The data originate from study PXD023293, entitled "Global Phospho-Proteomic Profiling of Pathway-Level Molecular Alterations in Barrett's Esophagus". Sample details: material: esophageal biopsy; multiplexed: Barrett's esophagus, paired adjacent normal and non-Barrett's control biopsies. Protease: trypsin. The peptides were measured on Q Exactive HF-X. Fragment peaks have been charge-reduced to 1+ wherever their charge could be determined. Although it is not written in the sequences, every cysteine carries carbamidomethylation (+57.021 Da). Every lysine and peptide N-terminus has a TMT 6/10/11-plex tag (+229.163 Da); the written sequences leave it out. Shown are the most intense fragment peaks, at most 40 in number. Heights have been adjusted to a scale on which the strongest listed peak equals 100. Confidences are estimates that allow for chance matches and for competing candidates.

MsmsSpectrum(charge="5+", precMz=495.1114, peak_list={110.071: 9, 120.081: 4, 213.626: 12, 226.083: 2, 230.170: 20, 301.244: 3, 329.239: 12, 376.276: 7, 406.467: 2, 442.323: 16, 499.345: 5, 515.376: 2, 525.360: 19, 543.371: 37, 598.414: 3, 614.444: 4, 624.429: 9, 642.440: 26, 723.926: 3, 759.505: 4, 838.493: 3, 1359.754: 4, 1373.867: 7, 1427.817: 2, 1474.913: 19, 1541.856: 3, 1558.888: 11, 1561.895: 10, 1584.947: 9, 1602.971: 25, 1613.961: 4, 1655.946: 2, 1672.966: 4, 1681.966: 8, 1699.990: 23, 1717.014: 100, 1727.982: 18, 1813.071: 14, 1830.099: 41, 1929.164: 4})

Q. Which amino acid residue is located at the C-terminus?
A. K, lysine.

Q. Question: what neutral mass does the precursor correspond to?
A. 2470.521 Da; that is (m/z − 1.00728) times 5.

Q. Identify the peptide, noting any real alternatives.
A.
- VLTVINQTQKENLRK: 0.99

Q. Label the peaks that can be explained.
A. 230.17 = cleaved tag | 301.24 = a1 | 329.24 = b1 | 376.28 = y1 | 442.32 = b2 | 515.38 = a3 | 525.36 = b3-H2O | 543.37 = b3 | 614.44 = a4 | 624.43 = b4-H2O | 642.44 = b4 | 759.51 = y4 | 1373.87 = y7 | 1474.91 = y8 | 1584.95 = y9-H2O | 1602.97 = y9 | 1699.99 = y10-NH3 | 1717.01 = y10 | 1813.07 = y11-NH3 | 1830.10 = y11 | 1929.16 = y12

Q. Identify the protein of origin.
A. Large ribosomal subunit protein uL29 (RPL35, P42766), residues 57 to 71.

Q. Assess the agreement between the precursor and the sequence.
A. Referenced to the computed m/z of 495.1114, the error is +0.1 ppm.